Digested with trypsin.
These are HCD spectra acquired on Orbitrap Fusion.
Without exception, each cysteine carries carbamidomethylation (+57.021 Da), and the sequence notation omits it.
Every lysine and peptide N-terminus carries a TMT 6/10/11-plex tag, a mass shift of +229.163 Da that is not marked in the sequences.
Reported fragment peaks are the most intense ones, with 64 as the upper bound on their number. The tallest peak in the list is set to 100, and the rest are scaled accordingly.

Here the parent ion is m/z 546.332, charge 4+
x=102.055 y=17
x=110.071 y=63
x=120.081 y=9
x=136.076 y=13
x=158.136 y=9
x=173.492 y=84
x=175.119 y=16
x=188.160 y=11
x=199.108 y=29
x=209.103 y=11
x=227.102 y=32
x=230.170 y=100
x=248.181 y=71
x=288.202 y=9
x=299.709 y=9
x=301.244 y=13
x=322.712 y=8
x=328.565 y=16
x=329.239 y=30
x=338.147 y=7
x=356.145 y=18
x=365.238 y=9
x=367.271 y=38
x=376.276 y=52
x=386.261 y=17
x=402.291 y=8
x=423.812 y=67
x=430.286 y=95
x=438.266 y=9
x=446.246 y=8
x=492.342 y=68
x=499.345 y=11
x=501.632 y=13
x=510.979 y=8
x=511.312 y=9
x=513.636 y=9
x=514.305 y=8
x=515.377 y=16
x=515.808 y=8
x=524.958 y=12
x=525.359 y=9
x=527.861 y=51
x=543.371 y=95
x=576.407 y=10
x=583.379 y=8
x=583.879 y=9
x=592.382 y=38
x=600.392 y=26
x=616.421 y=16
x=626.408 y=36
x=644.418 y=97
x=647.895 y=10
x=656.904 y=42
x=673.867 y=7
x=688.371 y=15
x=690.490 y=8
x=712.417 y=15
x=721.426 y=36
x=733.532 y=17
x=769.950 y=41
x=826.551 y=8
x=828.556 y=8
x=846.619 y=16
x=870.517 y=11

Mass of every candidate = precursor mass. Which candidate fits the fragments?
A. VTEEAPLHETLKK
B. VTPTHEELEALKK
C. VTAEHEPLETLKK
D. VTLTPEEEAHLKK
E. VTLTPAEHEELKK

Option: D; peptide: VTLTPEEEAHLKK. b and y ions matched: 8 for A, 7 for B, 7 for C, 19 for D and 12 for E.

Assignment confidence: 0.99
Peak annotations:
102.055,imm(E)
110.071,imm(H)
199.108,int TP
209.103,int AH
227.102,int PE
230.170,whole tag
301.244,a1
328.565,y4^3+
329.239,b1
338.147,int EAH
356.145,int PEE
367.271,y2^2+
376.276,y1
402.291,a2
423.812,y3^2+
430.286,b2
438.266,y7^3+
492.342,y4^2+
513.636,y9^3+
515.377,a3
525.359,b3-H2O
527.861,y5^2+
543.371,b3
583.379,y6-H2O^2+
583.879,y6-H2O^2+ iso1
592.382,y6^2+
616.421,a4
626.408,b4-H2O
644.418,b4
647.895,y7-H2O^2+
656.904,y7^2+
712.417,y8-H2O^2+
721.426,y8^2+
733.532,y2
769.950,y9^2+
846.619,y3
870.517,b6